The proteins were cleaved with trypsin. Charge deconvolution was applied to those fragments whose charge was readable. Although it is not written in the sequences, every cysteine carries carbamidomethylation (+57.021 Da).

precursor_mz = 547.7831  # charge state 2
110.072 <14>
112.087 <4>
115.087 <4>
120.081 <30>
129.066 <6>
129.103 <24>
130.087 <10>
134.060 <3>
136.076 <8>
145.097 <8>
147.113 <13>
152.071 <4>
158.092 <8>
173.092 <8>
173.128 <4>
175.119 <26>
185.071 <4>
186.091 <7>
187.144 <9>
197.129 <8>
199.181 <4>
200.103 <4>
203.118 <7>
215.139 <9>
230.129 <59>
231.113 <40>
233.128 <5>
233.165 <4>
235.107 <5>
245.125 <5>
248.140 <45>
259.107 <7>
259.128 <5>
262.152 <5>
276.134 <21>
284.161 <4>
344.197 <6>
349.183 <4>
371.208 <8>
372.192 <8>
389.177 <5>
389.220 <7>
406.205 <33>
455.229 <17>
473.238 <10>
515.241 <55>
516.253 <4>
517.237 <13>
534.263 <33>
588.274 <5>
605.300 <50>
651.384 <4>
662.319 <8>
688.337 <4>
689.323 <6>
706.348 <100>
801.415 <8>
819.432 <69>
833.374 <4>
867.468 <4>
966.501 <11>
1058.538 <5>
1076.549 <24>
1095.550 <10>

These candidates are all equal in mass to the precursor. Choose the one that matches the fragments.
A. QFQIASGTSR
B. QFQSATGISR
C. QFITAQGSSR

Answer: C
b and y ions with a match: 5 for A, 5 for B and 11 for C.

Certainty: 99%
Peak labels:
ion	m/z
y7	706.348
y8	819.432
y6	605.300
a2	248.140
y4	406.205
y5	534.263
immonium F	120.081
y1	175.119
b2	276.134
y5-NH3	517.237
y9	966.501
b4-NH3	473.238
int IT	215.139
int IT-CO	187.144
int TA	173.092
int TA-CO	145.097
b3-H2O	371.208
int IT-H2O	197.129
y1-NH3	158.092
b3-NH3	372.192
y8-H2O	801.415
b3	389.220
b2-NH3	259.107
y7-NH3	689.323
y2	262.152
y6-NH3	588.274
y2-NH3	245.125
y4-NH3	389.177
int AQ	200.103
y3	349.183
y7-H2O	688.337
immonium R-NH3	112.087
y5-H2O	516.253